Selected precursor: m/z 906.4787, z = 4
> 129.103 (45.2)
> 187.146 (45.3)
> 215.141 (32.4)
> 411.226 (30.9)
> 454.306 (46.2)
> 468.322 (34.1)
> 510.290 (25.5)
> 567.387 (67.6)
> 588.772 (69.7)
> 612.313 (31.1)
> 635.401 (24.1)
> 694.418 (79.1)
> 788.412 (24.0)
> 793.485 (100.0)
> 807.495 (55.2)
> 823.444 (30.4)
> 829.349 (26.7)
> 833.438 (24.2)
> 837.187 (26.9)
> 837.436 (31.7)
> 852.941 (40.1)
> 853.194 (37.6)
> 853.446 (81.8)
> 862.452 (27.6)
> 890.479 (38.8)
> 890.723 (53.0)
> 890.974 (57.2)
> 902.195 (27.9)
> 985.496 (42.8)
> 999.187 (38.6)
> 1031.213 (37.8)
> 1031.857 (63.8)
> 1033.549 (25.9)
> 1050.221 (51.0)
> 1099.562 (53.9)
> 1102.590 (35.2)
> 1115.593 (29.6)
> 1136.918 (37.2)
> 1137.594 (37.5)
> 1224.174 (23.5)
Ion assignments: {"y7": 829.35, "y10^2": 588.77, "y29^3": 1031.21, "y30^3": 1050.22, "y32^3": 1136.92, "y32^4": 852.94, "b2": 215.14, "b24^2": 1224.17, "a2": 187.15, "precursor-CH4SO^4": 890.48, "y32^4 iso1": 853.19, "y32^4 iso2": 853.45, "precursor-CH4SO^4 iso1": 890.72, "precursor-CH4SO^4 iso2": 890.97}
Best candidate: TILM[+15.9949]GPPGAGKGTQAAVLVDRFHIPHISTGDM[+15.9949]FR
Confidence in the match: weak, 60%
Observed mass: 3621.886 Da

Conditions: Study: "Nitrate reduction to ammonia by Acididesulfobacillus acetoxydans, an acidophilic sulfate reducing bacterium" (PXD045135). The analysed material came from Acididesulfobacillus acetoxydans. Experimental condition: strain: DSM 29876; material: cells; medium: anoxic basal medium with glycerol and yeast extract; time: mid-exponential phase; treatment: sulfate as electron acceptor (20 mM sulfate). Digestion protease: trypsin. Acquisition: HCD on Orbitrap Exploris 480.